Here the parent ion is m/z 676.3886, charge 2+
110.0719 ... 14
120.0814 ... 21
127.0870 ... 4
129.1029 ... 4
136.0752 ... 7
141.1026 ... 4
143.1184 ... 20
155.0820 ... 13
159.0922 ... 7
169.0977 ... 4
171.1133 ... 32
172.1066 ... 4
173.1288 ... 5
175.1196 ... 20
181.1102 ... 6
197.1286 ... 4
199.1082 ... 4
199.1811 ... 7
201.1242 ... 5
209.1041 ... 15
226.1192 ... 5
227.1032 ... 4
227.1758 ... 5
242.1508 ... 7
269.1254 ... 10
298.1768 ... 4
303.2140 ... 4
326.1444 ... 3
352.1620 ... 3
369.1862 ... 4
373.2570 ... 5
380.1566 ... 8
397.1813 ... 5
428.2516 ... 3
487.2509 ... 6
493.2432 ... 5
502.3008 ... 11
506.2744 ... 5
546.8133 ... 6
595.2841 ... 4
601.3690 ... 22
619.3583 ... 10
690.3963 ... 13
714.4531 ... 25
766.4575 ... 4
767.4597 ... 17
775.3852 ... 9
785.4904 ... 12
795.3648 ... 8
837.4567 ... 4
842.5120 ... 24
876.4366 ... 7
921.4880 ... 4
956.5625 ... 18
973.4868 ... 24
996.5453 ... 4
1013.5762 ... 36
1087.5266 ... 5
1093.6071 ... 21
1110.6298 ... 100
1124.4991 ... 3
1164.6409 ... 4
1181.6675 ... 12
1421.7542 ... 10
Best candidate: GIAPGNGALVEVVR
Confidence: confident
Modified residues: none; Theoretical neutral mass: 1350.7619 Da; Mass error: +0.5 ppm; Matched intensity: 62%; Taxon: Streptomyces rimosus; Observed mass: 1350.763 Da; Stretches of unproven order: G1-I2
Identified fragments:
127.0870 int. PG-CO
141.1026 int. AP-CO
143.1184 a2
155.0820 int. PG
169.0977 int. AP
171.1133 b2
175.1196 y1
226.1192 int. APG
242.1508 b3
269.1254 int. PGN
326.1444 int. PGNG
373.2570 y3
397.1813 int. PGNGA
493.2432 b6-NH3
502.3008 y4
546.8133 y11-H2O²⁺
601.3690 y5
714.4531 y6
785.4904 y7
842.5120 y8
956.5625 y9
996.5453 y10-NH3
1013.5762 y10
1093.6071 y11-NH3
1110.6298 y11
1164.6409 y12-NH3
1181.6675 y12

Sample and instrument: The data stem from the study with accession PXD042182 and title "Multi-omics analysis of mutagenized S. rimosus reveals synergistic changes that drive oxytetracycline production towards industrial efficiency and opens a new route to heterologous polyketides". Taxon: Streptomyces rimosus subsp. rimosus. Sample details: material: cells. The proteins were cleaved with trypsin. Mass spectrometer used: Q Exactive HF. Fragments with a clear isotope pattern were recalculated as singly charged ions.